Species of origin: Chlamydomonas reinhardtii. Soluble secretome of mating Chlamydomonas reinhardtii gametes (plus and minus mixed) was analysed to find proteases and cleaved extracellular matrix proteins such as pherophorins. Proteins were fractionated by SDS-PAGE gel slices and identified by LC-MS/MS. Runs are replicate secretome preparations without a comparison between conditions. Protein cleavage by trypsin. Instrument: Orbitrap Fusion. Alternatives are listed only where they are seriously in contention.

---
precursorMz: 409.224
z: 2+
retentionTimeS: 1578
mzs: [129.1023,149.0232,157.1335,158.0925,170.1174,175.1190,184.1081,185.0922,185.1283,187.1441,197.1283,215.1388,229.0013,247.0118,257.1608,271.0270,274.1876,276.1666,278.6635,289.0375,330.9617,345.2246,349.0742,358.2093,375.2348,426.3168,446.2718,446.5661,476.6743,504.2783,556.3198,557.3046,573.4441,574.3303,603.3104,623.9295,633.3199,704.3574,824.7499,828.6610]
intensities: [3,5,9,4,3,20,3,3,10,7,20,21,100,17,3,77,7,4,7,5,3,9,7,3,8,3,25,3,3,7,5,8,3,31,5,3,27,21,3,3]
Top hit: LAEEVTR, secure
Formula: C34H60N10O13 | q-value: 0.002 | Taxon: Chlamydomonas reinhardtii | Order not fixed by the main ion series: none
Identified fragments: 157.1335 (a2), 158.0925 (y1-NH3), 175.1190 (y1), 185.1283 (b2), 276.1666 (y2), 358.2093 (y3-NH3), 375.2348 (y3), 504.2783 (y4), 633.3199 (y5), 704.3574 (y6)